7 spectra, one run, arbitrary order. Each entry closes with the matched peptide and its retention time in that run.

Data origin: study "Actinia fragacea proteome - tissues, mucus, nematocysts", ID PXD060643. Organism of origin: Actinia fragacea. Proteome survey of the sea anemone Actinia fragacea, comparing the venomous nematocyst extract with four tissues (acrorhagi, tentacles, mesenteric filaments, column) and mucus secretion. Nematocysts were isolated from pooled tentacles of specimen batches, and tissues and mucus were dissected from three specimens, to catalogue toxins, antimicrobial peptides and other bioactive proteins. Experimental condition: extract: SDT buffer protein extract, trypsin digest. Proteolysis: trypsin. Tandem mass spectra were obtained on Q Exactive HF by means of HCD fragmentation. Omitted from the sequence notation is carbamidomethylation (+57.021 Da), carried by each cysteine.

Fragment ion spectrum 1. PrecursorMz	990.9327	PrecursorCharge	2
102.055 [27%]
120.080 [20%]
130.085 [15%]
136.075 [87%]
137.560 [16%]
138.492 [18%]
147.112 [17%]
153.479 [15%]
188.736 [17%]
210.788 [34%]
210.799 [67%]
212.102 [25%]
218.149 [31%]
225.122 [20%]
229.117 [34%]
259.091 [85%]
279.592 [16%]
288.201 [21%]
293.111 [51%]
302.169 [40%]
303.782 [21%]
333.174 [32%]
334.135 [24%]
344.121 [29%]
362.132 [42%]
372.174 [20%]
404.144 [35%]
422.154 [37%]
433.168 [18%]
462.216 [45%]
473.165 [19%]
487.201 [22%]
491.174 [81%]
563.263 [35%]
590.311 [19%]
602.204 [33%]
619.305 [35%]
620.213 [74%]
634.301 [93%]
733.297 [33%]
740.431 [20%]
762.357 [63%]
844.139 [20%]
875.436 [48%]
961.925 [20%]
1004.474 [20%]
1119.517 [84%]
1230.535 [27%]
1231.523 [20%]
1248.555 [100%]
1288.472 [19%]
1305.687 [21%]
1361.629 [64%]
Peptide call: [-17.0265]-QSYEELEDELQATEDAK, 0.99
Peak identities: y11 (1248.555); y6 (634.301); Imm-Y (136.075); EE internal (259.091); y10 (1119.517); b4 (491.174); b5 (620.213); y12 (1361.629); y7 (762.357); YE internal (293.111); y8 (875.436); y4 (462.216); b3 (362.132); YEE internal (422.154); YEE-18 internal (404.144); y5 (563.263); b5-18 (602.204); b6 (733.297); y3 (333.174); y2 (218.149); b3-18 (344.121); y11-18 (1230.535); Imm-E (102.055); a3 (334.135); ELED internal (487.201); y9 (1004.474); y11-17 (1231.523); EEL internal (372.174); b4-18 (473.165); y1 (147.112); y1-17 (130.085)
Retention time: 72.4 min

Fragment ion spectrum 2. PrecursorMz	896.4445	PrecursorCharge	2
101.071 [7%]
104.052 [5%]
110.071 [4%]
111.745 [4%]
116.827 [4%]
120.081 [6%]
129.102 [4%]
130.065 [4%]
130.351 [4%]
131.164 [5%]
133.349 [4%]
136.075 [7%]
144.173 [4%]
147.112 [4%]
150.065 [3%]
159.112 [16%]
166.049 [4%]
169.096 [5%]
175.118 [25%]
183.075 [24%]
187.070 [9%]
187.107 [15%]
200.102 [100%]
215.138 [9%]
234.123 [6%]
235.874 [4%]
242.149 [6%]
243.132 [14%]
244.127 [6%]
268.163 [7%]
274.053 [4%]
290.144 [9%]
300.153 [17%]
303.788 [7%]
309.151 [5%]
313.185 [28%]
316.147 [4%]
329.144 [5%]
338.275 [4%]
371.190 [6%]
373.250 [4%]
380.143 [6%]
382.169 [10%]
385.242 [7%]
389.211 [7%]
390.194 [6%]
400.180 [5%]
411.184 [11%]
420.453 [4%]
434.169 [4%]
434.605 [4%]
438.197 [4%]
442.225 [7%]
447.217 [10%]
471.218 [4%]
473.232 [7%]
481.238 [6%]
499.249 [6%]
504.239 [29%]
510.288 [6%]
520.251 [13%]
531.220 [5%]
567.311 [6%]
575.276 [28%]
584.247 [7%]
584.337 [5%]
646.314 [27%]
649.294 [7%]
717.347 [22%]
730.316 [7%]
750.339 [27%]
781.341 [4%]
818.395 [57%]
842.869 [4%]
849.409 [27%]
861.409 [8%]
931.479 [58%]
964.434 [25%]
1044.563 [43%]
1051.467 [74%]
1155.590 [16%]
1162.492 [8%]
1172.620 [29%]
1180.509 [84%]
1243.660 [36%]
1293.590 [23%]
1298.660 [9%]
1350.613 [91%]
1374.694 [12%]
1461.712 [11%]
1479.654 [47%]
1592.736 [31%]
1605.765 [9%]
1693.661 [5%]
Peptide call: SVGSSMAQLLTAAAGGNEK, 0.99
Peak identities: AAG internal (200.102); y10 (931.479); y9 (818.395); y11 (1044.563); y13 (1243.660); y12 (1172.620); y5 (504.239); y6 (575.276); AQL internal (313.185); y7 (646.314); y8 (717.347); y12-17 (1155.590); a2 (159.112); b2 (187.107); y14 (1374.694); y4 (447.217); b9 (861.409); Imm-Q (101.071); b8-18 (730.316); b3 (244.127); y3 (390.194); b5-18 (400.180); b6-18 (531.220); Imm-M (104.052); b2-18 (169.096); y1 (147.112); y1-18 (129.102)
Retention time: 64.0 min

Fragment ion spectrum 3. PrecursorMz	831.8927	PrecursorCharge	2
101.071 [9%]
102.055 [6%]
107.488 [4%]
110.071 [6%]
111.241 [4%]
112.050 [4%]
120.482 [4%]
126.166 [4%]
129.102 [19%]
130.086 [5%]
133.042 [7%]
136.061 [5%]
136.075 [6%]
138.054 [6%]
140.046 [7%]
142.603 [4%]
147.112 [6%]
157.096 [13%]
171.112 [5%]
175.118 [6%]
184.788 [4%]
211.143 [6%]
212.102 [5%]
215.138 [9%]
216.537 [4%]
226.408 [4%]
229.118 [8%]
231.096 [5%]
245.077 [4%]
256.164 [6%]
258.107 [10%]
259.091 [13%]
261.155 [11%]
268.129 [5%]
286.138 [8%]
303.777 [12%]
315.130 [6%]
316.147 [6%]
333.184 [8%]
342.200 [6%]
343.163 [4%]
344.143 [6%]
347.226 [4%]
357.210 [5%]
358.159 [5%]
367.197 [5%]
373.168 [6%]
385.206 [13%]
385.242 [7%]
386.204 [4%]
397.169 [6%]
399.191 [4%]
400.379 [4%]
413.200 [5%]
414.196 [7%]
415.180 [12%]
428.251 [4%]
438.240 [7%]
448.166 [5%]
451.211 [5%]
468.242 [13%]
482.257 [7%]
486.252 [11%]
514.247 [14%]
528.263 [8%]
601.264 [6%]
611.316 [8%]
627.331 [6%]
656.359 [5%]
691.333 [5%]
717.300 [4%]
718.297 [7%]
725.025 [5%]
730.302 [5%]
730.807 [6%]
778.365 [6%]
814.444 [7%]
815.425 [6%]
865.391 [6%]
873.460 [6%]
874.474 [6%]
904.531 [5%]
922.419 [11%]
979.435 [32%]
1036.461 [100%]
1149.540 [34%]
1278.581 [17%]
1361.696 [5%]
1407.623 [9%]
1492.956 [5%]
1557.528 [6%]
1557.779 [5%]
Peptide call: VGVEEIGGGSSASAEGTR, 0.90
Peak identities: y12 (1036.461); y13 (1149.540); y11 (979.435); a2 (129.102); y14 (1278.581); b5 (514.247); b2 (157.096); EE internal (259.091); b4 (385.206); GVEE internal (415.180); a5 (486.252); y10 (922.419); AEG internal (258.107); y15 (1407.623); GVE internal (286.138); VE internal (229.118); y3 (333.184); y8 (778.365); y1 (175.118); b3 (256.164); Imm-E (102.055); y9 (865.391); b6 (627.331); EE-28 internal (231.096); VEE internal (358.159); b4-18 (367.197); y7 (691.333); GVE-18 internal (268.129); a4 (357.210); IG internal (171.112)
Retention time: 27.9 min

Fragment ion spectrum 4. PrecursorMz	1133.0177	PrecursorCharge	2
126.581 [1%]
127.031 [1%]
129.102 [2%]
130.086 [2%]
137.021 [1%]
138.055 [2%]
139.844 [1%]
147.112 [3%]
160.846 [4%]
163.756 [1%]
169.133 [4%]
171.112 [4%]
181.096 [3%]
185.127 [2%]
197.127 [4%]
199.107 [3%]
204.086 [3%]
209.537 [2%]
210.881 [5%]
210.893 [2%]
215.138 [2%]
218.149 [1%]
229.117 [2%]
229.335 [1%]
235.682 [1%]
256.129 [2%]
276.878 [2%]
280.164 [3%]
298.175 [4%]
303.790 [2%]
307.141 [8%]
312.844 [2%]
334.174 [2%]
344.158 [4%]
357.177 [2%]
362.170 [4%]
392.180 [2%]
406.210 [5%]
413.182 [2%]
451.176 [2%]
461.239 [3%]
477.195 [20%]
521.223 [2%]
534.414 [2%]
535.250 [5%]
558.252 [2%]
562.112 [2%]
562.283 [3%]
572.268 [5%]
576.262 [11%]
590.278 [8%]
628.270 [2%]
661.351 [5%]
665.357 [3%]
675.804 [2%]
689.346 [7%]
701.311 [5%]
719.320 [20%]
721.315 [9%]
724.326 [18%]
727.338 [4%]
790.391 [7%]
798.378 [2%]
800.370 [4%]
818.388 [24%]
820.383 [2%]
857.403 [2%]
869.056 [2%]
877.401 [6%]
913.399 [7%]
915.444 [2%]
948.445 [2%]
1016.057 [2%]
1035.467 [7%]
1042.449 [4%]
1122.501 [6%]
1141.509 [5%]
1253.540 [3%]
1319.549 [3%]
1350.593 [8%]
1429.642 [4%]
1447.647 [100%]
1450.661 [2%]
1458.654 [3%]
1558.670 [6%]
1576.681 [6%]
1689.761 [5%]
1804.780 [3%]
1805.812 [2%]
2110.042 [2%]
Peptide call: VPTYDLEPPMSSAGVADEVCK, 0.99
Peak identities: y14 (1447.647); b7 (818.388); PTYDLE internal (719.320); PTYD internal (477.195); y14^2 (724.326); b5 (576.262); y6 (721.315); y13 (1350.593); PTYDL internal (590.278); y2 (307.141); a7 (790.391); b6 (689.346); y10 (1035.467); y11 (1122.501); y15-18 (1558.670); y15 (1576.681); y8 (877.401); a6 (661.351); y3 (406.210); y4 (535.250); y16 (1689.761); a2 (169.133); y14-18 (1429.642); PTY-18 internal (344.158); VA internal (171.112); b7-18 (800.370); b2 (197.127); PTY internal (362.170); b3 (298.175); PT-18 internal (181.096); y12 (1253.540); PT internal (199.107); y17 (1804.780); b4 (461.239); b3-18 (280.164); y1 (147.112); b5-18 (558.252); YDL internal (392.180); y9 (948.445); b8 (915.444); y1-18 (129.102); PPMS internal (413.182); DL internal (229.117); YDLE internal (521.223); y13^2 (675.804); y7 (820.383); y1-17 (130.086)
Retention time: 56.2 min

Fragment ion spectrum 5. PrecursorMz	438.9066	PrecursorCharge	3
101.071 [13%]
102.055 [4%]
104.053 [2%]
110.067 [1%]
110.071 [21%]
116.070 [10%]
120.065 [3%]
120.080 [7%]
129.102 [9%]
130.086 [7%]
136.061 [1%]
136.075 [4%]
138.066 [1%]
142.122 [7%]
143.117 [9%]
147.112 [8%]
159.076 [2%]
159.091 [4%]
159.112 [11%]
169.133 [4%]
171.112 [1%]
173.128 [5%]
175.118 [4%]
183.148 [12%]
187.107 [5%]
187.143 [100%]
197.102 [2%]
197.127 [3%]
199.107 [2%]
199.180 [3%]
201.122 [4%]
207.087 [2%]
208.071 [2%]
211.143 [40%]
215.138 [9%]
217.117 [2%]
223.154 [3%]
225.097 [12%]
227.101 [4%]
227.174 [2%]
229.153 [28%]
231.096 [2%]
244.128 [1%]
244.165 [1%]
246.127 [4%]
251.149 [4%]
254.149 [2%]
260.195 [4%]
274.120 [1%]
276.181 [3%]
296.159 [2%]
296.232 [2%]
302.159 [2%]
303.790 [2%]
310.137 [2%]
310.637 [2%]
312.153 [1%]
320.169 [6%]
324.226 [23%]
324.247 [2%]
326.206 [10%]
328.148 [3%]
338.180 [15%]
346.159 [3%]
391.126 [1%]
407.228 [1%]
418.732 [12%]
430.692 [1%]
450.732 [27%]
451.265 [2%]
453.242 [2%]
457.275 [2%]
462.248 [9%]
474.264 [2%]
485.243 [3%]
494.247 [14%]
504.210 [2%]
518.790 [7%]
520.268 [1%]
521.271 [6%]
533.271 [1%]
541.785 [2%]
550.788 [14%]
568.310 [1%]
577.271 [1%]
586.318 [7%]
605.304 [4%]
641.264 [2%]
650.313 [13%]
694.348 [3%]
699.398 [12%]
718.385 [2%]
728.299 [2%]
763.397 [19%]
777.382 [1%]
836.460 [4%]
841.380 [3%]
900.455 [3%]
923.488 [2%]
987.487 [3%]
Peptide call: TILSHIENM[+15.9949]IK, 0.99
Peak identities: a2 (187.143); y7^2 (450.732); Imm-H (110.071); y6 (763.397); LSH internal (338.180); y8^2 (494.247); y9^2 (550.788); y5 (650.313); y7-64^2 (418.732); y6-64 (699.398); y1-18 (129.102); b2 (215.138); y8-64^2 (462.248); y1 (147.112); y9-64^2 (518.790); y1-17 (130.086); y5-64 (586.318); LSH-18 internal (320.169); y4 (521.271); Imm-E (102.055); y2 (260.195); y7-64 (836.460); y7 (900.455); b2-18 (197.127); y8-18^2 (485.243); y8 (987.487); y9-18^2 (541.785); ILSH internal (451.265); y4-64 (457.275); y8-64 (923.488); IENM[+15.9949] internal (504.210); Imm-M (104.053); ENM[+15.9949] internal (391.126); y3 (407.228)
Retention time: 40.6 min

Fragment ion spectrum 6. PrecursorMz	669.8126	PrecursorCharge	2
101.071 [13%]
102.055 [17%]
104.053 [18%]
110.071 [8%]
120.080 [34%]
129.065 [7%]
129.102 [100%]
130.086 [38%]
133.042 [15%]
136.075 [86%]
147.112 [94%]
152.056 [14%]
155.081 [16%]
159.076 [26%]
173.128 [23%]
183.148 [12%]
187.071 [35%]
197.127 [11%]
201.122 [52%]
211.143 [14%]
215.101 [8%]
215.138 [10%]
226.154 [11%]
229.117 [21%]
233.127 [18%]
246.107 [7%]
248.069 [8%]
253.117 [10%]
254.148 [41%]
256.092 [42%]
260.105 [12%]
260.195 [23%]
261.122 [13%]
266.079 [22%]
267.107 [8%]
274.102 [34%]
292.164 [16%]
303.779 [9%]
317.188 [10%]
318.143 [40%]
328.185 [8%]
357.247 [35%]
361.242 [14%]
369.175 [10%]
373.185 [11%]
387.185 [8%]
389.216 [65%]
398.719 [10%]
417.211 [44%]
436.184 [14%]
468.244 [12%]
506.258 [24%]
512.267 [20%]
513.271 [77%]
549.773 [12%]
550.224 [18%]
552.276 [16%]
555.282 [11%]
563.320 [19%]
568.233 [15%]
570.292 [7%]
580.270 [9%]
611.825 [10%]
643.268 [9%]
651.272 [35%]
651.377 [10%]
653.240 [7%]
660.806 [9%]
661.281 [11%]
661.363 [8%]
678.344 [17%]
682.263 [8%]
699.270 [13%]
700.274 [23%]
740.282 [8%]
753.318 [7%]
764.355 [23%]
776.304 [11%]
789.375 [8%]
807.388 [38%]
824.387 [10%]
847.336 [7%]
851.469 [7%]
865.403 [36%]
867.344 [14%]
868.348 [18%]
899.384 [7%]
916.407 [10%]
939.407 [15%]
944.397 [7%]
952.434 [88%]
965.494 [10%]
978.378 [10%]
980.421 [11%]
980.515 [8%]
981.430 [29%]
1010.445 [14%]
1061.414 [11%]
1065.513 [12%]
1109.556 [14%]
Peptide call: [-17.0265]-QEYKEDAMTLK, 0.99
Peak identities: y1-18 (129.102); y1 (147.112); Imm-Y (136.075); AMTL internal (417.211); y1-17 (130.086); y7 (807.388); y2 (260.195); y5 (563.320); Imm-M (104.053); Imm-E (102.055); y6 (678.344); y3 (361.242); Imm-Q (101.071); y8^2 (468.244); y9^2 (549.773); b5 (661.281); b6 (776.304); b9-18 (1061.414); b8 (978.378); precursor-18^2 (660.806); b5-18 (643.268); y7-18 (789.375); b7 (847.336)
Retention time: 33.7 min

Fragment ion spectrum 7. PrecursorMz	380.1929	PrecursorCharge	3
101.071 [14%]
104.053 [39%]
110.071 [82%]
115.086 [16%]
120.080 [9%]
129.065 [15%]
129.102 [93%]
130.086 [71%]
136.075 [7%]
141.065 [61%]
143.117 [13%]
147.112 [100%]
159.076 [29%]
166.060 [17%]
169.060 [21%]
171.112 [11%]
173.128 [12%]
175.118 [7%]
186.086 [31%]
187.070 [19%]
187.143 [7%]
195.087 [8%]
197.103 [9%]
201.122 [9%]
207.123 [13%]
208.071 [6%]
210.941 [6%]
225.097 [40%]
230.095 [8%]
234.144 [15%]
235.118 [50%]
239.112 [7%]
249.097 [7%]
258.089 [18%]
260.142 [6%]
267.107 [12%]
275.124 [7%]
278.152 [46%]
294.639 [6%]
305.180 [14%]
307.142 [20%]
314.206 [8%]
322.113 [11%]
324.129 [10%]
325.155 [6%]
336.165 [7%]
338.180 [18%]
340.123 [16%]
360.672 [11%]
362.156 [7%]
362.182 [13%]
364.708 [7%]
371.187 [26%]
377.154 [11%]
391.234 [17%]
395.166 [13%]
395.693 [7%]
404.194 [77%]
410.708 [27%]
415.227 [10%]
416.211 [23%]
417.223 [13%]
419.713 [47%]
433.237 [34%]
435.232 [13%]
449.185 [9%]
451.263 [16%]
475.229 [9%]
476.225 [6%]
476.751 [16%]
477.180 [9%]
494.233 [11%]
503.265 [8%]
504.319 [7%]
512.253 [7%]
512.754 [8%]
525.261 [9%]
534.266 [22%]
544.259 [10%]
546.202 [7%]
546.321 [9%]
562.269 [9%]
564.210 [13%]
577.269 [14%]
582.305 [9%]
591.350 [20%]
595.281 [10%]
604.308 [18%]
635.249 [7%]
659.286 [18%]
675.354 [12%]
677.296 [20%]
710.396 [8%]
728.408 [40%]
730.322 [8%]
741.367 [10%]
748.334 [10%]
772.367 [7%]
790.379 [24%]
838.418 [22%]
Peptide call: ADSHHSLLMK, 0.99
Peak identities: y1 (147.112); y1-18 (129.102); Imm-H (110.071); y1-17 (130.086); y2 (278.152); y6 (728.408); Imm-M (104.053); y7^2 (433.237); a2 (159.076); y9^2 (534.266); b2-18 (169.060); y5 (591.350); b2 (187.070); HSL internal (338.180); y3 (391.234); HSLL internal (451.263); y8^2 (476.751); DSH internal (340.123); DSH-18 internal (322.113); b7 (748.334); y9-18^2 (525.261); DSHH internal (477.180); SHHS internal (449.185); SLL internal (314.206); b7-18 (730.322); y6-18 (710.396); y6^2 (364.708); b6 (635.249); y4 (504.319); SHH internal (362.156); y2-18 (260.142)
Probably mixed in: EHGAVTLQASK, charge 3, m/z 380.87; its peaks: y2 (234.144); b2 (267.107); y3 (305.180); b3 (324.129); b4 (395.166); b5 (494.233); y5 (546.321); b6 (595.281)
Retention time: 10.7 min